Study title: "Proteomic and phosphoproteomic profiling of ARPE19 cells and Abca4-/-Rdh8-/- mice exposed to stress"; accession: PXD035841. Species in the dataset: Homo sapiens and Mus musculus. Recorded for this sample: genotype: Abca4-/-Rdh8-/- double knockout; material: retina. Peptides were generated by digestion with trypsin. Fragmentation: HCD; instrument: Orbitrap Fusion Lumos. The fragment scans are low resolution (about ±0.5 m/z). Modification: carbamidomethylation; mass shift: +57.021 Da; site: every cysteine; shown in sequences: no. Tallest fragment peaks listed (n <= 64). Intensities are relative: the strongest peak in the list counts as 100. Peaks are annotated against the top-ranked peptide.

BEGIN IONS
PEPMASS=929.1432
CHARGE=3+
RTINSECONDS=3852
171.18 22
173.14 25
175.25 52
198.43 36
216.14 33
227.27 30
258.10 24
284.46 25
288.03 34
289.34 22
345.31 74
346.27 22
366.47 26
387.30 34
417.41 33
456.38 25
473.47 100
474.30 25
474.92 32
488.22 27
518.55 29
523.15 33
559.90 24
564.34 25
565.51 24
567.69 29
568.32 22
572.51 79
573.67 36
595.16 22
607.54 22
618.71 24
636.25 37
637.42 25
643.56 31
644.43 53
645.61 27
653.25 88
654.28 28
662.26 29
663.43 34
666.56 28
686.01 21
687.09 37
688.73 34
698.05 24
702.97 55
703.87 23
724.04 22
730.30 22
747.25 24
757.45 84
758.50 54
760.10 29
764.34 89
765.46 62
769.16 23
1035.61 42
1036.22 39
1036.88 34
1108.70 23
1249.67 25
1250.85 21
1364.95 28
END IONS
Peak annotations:
ion	m/z
y1 +R	175.25
y2 +L	288.03
y3 +G	345.31
y4 +Q	473.47
y5 +V	572.51
y6 +A	643.56
y7 +N	757.45
y9 +YD	1035.61
y9++	518.55
y11 +TI	1249.67
b3 +VTG	258.10
b6 +LHQ	636.25
b7 +Q	764.34
b9++ +PL	488.22
b11++ +CT	618.71
b12++ +S	662.26
y4-NH3	456.38
a2 or y3++	173.14
y4 isotope	474.30
y5 isotope	573.67
y11 isotope	1250.85
What it could be: {"VTGLHQQPLCTSVNTIYDNAVQGLR isolated at M+1": "moderate", "VTGLHQQ[+0.9840]PLCTSVNTIYDNAVQGLR": "very weak"}
Measured neutral mass: 2784.408 Da (M+1 peak)